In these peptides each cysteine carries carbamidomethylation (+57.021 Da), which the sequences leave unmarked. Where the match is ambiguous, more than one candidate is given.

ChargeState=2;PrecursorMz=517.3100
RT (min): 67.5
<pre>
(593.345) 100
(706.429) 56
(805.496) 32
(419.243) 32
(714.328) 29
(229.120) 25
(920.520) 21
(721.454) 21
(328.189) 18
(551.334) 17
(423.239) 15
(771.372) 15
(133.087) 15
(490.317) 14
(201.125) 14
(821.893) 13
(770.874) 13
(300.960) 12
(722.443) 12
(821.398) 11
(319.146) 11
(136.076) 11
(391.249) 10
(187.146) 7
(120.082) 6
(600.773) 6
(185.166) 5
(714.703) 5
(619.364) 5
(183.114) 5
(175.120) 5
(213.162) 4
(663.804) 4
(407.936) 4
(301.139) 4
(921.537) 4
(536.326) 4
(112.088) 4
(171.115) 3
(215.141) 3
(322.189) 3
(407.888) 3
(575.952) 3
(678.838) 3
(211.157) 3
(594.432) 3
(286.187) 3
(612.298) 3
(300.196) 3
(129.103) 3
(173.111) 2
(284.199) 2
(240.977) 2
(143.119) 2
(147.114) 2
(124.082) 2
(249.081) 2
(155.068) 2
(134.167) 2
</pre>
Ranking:
#1 LDVLGLTFR: favoured, 70%
#2 IDVIGLTFR: outside chance, 30%
Precursor neutral mass: 1032.605 Da
Annotated peaks (first sequence):
y1	175.120
y2	322.189
y3	423.239
y4	536.326
y5	593.345
y6	706.429
y7	805.496
y8	920.520
b2	229.120
b3	328.189
a2	201.125
a3	300.196
internal LG-CO	143.119
internal LG	171.115
internal VL-CO	185.166
internal LT-CO	187.146
internal VL	213.162
internal LT	215.141
internal LGL	284.199
Imm-R-NH3	112.088
Imm-F	120.082

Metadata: Species of origin: Homo sapiens. MS2 fragmentation method: HCD.